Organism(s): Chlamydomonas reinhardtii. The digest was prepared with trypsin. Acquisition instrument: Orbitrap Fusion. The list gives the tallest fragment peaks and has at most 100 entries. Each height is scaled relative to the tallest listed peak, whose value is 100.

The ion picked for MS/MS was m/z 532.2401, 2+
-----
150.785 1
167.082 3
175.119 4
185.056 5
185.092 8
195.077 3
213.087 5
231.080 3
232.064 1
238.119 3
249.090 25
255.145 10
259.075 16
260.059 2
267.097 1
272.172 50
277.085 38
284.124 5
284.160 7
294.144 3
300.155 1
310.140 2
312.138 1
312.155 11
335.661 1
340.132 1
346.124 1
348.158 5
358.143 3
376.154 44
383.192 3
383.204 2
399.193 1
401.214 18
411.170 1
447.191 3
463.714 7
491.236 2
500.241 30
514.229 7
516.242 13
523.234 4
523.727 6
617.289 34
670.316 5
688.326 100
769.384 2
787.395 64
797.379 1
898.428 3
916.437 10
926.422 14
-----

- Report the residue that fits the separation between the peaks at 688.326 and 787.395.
  Gap of 99.069 observed, consistent with residue mass 99.068 for valine (V).

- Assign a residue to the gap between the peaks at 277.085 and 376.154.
  Observed 99.069, residue mass 99.068, matched to valine (V).

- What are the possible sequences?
  M(+15.99)EVATDEPR - almost certain, 99%

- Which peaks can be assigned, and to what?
  - y6, 688.326
- y7, 787.395
- y2, 272.172
- b3, 376.154
- b2, 277.085
- y5, 617.289
- precursor-CH4SO(2+), 500.241
- a2, 249.090
- y3, 401.214
- b2-H2O, 259.075
- y4, 516.242
- b3-CH4SO, 312.155
- y8, 916.437
- y2-NH3, 255.145
- precursor-NH3(2+), 523.727
- b2-CH4SO, 213.087
- y6-H2O, 670.316
- a3, 348.158
- precursor-H2O(2+), 523.234
- y1, 175.119
- y8-H2O, 898.428
- b3-H2O, 358.143
- b4, 447.191
- b4-CH4SO, 383.192
- y7-H2O, 769.384
- y3-H2O, 383.204
- internal TDE, 346.124
- y6-H2O(2+), 335.661
- internal EVA, 300.155

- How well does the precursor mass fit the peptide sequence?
  Error +0.4 ppm vs. calculated m/z 532.2399.